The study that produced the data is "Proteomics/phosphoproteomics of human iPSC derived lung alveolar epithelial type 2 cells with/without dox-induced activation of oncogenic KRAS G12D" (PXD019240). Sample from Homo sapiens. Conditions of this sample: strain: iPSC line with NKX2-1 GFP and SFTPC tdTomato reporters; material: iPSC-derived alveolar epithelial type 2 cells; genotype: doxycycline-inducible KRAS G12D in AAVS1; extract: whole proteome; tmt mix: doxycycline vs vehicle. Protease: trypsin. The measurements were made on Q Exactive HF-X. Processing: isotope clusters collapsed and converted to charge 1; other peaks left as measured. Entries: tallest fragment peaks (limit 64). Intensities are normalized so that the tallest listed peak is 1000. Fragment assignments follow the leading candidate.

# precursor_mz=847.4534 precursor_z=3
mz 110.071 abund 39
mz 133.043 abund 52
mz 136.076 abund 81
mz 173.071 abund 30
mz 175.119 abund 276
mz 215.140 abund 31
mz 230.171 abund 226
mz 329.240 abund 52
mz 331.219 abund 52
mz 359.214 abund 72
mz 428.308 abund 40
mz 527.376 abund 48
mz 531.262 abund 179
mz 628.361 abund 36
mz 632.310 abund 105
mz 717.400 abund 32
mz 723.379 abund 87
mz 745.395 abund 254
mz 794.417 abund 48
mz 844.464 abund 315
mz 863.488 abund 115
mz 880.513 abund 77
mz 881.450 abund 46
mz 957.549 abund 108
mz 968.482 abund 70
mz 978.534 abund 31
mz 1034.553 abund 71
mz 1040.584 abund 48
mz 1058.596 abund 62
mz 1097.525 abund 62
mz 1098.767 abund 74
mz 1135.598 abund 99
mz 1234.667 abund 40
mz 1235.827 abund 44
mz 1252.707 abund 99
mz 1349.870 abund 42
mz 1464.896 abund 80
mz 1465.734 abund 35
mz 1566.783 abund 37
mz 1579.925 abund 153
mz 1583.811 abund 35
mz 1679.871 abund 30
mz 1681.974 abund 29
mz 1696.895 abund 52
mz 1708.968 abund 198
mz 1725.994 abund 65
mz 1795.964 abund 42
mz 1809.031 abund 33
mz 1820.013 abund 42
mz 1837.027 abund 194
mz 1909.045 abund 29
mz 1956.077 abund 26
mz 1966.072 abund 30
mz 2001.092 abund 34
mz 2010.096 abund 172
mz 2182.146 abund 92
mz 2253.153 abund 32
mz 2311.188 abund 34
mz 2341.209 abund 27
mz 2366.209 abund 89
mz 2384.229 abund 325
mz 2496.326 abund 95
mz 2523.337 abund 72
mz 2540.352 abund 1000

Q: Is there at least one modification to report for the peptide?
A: The answer is yes: a TMT 6/10/11-plex tag on the N-terminus and carbamidomethylation on C9.

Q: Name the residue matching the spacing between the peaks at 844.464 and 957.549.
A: Gap: 113.085 | Match: leucine or isoleucine (L/I) | Residue mass: 113.084

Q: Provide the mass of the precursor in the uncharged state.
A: 2539.338 Da = 3 × (m/z − 1.00728).

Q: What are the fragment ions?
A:
ion	m/z
y1	175.12
y7	880.51
y14	1583.81
y15	1696.90
y16	1795.96
y17	1909.05
y18	2010.10
y20	2182.15
b1	359.21
b3	531.26
b4	632.31
b5	745.40
b6	844.46
b7	957.55
b8	1058.60
b19	2253.15
y7-NH3	863.49
y9-NH3	1034.55
y10-NH3	1135.60
y11-NH3	1234.67
y13-NH3	1465.73
y14-NH3	1566.78
y15-NH3	1679.87
b8-H2O	1040.58
a1	331.22
a5	717.40
precursor	2540.35
internal-TL	215.14
imm. C(cam)	133.04
tag ion	230.17

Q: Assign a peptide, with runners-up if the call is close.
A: [TMT6plex]-EGDTLVLTC[Carbamidomethyl]AVTGNPRPNQIR
Probability correct: 99%

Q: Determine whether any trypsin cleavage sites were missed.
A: No, none.

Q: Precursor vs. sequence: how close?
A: Expected m/z 847.4533; deviation +0.2 ppm.

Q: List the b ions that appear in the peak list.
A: b1, b3, b4, b5, b6, b7, b8 and b19.